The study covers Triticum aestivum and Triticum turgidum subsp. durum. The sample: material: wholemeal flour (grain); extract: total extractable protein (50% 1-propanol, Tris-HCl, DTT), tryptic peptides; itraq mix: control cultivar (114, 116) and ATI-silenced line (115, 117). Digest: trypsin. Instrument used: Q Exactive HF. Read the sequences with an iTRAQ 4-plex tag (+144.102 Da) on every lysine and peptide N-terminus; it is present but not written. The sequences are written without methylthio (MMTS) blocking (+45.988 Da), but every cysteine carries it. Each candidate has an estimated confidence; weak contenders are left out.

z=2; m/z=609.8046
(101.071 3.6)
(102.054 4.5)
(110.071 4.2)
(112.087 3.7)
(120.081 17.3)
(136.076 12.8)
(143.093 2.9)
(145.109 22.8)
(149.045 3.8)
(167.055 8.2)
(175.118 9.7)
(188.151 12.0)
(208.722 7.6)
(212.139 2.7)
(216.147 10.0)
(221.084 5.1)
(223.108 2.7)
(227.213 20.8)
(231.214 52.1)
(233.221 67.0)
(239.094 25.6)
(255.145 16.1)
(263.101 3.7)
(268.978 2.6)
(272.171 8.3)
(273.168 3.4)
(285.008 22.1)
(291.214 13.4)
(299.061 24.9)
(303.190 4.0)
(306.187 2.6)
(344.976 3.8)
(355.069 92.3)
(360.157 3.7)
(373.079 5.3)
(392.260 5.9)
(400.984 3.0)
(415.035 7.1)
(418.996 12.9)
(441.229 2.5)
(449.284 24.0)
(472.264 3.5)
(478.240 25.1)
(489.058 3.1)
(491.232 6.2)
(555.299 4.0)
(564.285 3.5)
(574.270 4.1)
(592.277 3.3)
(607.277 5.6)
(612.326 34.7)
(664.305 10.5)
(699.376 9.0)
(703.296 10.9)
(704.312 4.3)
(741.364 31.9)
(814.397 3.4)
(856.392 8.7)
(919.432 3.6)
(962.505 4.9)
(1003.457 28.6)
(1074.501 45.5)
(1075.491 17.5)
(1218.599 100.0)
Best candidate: AFDEGPWPR
Est. probability: 99%
Other candidates: none found
Modifications: only the fixed ones
Molecular formula: C54[13C]3H79N14[15N]O15
Calculated mass: 1217.5951 Da
Explained intensity: 38%
Cleavages seen: 7 of 8
Precursor neutral mass: 1217.595 Da
Annotated peaks:
y1: 175.12
y2: 272.17
y4: 555.30
y5: 612.33
y6: 741.36
y7: 856.39
y8: 1003.46
b1: 216.15
b3: 478.24
b4: 607.28
b5: 664.31
y2-NH3: 255.15
y3-NH3: 441.23
a1: 188.15
precursor: 1218.60
imm. E: 102.05
imm. R-NH3: 112.09
imm. F: 120.08
tag ion: 145.11